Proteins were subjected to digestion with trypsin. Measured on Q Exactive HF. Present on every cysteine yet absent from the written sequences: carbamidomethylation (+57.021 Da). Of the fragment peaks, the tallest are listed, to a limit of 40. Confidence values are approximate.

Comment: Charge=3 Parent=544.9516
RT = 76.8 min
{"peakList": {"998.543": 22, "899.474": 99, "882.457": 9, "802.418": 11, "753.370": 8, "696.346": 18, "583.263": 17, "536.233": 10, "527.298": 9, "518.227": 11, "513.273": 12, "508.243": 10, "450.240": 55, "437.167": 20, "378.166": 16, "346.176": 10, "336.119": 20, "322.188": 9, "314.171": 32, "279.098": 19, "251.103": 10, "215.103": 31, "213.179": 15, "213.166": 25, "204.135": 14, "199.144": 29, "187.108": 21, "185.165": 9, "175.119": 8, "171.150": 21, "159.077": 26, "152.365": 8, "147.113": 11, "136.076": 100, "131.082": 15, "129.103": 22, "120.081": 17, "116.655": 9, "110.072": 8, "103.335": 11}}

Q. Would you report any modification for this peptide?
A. No.

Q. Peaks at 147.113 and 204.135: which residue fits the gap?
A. Gap: 57.022 | Match: glycine (G) | Residue mass: 57.021

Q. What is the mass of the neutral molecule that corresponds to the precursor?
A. Neutral mass: 1631.833 Da; formula: (m/z − 1.00728) × 3.

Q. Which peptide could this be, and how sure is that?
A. TGYDVVVPSNHFLGK (prob. 99%)

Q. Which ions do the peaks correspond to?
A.
y1	147.11
y2	204.14
y7	802.42
y8	899.47
y8++	450.24
y9	998.54
b2	159.08
b4	437.17
b5	536.23
y1-H2O	129.10
y2-NH3	187.11
b5-H2O	518.23
a2	131.08
a5	508.24
int(VV-CO)	171.15
int(VV)	199.14
int(DV)	215.10
int(YD-CO)	251.10
int(YD)	279.10
int(DVV)	314.17
int(GYD)	336.12
int(YDV)	378.17
int(PSNHF)	583.26
int(PSNHFL)	696.35
immonium H	110.07
immonium F	120.08
immonium Y	136.08

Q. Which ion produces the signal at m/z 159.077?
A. m/z 159.077 = b2; the first 2 residues (TG), charge 1+.

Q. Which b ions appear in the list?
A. b2, b4 and b5.

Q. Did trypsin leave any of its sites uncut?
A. No site was missed.

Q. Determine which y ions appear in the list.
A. y1, y2, y7, y8 and y9.